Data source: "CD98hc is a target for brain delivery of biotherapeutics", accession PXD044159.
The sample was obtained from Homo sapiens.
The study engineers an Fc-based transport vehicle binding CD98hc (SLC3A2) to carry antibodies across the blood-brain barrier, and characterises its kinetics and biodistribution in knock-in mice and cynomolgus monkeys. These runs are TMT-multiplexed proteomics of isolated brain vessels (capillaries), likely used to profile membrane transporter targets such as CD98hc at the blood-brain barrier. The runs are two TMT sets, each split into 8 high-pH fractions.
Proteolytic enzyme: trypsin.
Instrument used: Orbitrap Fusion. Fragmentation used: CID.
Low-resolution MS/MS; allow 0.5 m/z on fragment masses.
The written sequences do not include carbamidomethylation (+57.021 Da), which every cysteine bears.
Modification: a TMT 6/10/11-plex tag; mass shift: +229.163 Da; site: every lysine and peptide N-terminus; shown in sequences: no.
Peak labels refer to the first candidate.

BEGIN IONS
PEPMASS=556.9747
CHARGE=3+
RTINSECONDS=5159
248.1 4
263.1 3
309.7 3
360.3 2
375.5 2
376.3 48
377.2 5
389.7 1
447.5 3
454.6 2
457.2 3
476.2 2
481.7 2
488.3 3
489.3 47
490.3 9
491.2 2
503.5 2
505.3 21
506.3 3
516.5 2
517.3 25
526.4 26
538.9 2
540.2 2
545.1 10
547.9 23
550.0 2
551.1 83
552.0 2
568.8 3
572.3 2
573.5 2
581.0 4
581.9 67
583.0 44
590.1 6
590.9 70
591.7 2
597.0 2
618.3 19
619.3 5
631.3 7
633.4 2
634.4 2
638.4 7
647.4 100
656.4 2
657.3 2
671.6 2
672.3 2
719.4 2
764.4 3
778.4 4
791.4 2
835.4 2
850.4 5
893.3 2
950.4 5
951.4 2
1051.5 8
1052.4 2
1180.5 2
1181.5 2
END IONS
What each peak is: 647.4 b10^2+, 551.1 parent-H2O^3+, 590.9 b9^2+, 581.9 b9-H2O^2+, 376.3 y1, 489.3 y2, 526.4 b8^2+, 517.3 b8-H2O^2+, 618.3 y3, 490.3 y2 M+1, 1051.5 b8, 638.4 b10-H2O^2+, 631.3 b4, 377.2 y1 M+1, 950.4 b7, 619.3 y3 M+1, 778.4 b5, 309.7 y3^2+, 1180.5 b9, 835.4 b6, 1052.4 b8 M+1, 951.4 b7 M+1, 1181.5 b9 M+1
Candidate: AAMQFGDTEIK (secure)
Theoretical neutral mass: 1667.8958 Da
Explained intensity: 75%
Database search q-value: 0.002
Species: Homo sapiens